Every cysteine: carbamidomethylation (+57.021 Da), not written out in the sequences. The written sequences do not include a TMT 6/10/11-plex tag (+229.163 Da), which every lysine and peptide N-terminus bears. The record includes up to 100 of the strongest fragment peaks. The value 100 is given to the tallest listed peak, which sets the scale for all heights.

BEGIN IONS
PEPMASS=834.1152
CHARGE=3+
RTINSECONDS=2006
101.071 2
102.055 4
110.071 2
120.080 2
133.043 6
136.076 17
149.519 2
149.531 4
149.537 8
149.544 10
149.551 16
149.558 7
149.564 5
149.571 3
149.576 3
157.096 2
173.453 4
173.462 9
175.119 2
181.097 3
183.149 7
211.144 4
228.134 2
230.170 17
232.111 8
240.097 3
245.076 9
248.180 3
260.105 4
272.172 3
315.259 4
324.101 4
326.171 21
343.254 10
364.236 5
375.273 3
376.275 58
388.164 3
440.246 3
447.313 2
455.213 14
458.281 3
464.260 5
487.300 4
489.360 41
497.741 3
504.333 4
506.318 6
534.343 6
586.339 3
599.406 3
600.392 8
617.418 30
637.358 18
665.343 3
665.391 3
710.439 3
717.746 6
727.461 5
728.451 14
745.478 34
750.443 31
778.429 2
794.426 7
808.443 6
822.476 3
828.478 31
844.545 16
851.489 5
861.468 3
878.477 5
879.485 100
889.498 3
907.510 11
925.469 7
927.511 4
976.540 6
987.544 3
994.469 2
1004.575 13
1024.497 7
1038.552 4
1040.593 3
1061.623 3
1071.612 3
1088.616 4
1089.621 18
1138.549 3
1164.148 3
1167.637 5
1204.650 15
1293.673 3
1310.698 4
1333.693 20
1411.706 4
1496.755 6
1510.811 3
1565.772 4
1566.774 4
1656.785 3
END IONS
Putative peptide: IYMIEPIDEYCVQQLK
ID confidence: 99%
PTMs: only the fixed ones; Theoretical neutral mass: 2499.3159 Da; Intensity explained: 69%; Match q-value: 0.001; Cleavage: one end was not made by the enzyme; Order not shown by the fragments: none
Annotated peaks:
101.071 → immonium Q
102.055 → immonium E
133.043 → immonium C(cam)
136.076 → immonium Y
183.149 → internal PI-CO
211.144 → internal PI
228.134 → internal VQ
230.170 → intact tag
232.111 → internal CV-CO
245.076 → internal DE
260.105 → internal CV
315.259 → a1+
324.101 → internal YC
326.171 → internal PID
343.254 → b1+
376.275 → y1+
388.164 → internal CVQ
455.213 → internal EPID
489.360 → y2+
506.318 → b2+
599.406 → y3-H2O+
600.392 → y3-NH3+
617.418 → y3+
637.358 → b3+
728.451 → y4-NH3+
745.478 → y4+
750.443 → b4+
844.545 → y5+
851.489 → a5+
861.468 → b5-H2O+
879.485 → b5+
976.540 → b6+
987.544 → y6-NH3+
1004.575 → y6+
1061.623 → a7+
1071.612 → b7-H2O+
1089.621 → b7+
1167.637 → y7+
1204.650 → b8+
1333.693 → b9+
1411.706 → y9+
1496.755 → b10+
1656.785 → b11+

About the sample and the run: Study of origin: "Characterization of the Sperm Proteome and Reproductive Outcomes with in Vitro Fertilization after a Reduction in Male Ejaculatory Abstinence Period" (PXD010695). The sample comes from Homo sapiens. Sample conditions: material: sperm from semen; clinical group: normal. Cleavage enzyme: trypsin. Precursors were fragmented using HCD; instrument: Orbitrap Fusion.